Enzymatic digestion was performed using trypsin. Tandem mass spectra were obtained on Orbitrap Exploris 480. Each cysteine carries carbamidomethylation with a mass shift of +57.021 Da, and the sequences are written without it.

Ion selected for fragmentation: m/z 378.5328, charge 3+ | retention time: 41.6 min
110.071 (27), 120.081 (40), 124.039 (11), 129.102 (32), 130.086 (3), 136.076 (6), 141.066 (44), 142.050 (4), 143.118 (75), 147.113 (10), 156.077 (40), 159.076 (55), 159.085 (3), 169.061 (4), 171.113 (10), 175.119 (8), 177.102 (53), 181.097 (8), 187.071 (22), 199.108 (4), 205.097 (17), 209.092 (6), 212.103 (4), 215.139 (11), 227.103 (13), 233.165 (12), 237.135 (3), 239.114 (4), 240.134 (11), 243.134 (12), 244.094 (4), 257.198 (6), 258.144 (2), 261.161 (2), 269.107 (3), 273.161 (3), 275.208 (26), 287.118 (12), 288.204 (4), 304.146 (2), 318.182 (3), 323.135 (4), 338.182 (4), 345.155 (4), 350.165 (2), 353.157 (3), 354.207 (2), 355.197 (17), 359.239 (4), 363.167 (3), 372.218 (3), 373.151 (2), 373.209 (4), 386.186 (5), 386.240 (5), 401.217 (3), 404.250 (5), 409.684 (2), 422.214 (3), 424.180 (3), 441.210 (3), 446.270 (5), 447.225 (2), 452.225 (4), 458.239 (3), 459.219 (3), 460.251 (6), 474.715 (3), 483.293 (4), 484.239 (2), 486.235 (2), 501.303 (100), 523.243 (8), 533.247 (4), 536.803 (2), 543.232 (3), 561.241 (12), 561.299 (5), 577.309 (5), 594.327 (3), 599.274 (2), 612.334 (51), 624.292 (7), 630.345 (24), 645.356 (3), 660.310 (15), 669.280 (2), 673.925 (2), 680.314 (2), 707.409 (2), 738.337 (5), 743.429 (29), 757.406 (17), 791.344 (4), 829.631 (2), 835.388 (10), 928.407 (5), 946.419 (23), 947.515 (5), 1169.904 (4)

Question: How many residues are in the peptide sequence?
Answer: Residues: 10.

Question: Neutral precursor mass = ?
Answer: 1132.577 Da, the result of (m/z minus 1.00728) times 3.

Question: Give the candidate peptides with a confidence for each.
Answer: GEGFIEPEKK
Confidence in the match: 99%

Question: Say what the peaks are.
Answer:
501.303 → y4+
159.076 → a2+
612.334 → y5-H2O+
120.081 → imm(F)
129.102 → y1-H2O+
743.429 → y6+
275.208 → y2+
630.345 → y5+
187.071 → b2+
355.197 → PEK internal
147.113 → y1+
257.198 → y2-H2O+
404.250 → y3+
947.515 → y8+
386.240 → y3-H2O+
244.094 → b3+
483.293 → y4-H2O+
169.061 → b2-H2O+
130.086 → y1-NH3+
318.182 → GFI internal
372.218 → y6++
484.239 → EPEK internal
373.151 → b4-H2O+
486.235 → b5-H2O+
447.225 → EGFI internal

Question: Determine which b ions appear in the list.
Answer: b2 and b3.

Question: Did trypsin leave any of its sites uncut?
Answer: Missed cleavage count: 1; located after K9.

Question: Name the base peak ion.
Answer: The identity of the m/z 501.303 peak is y4+: the last 4 residues (PEKK), charge 1+.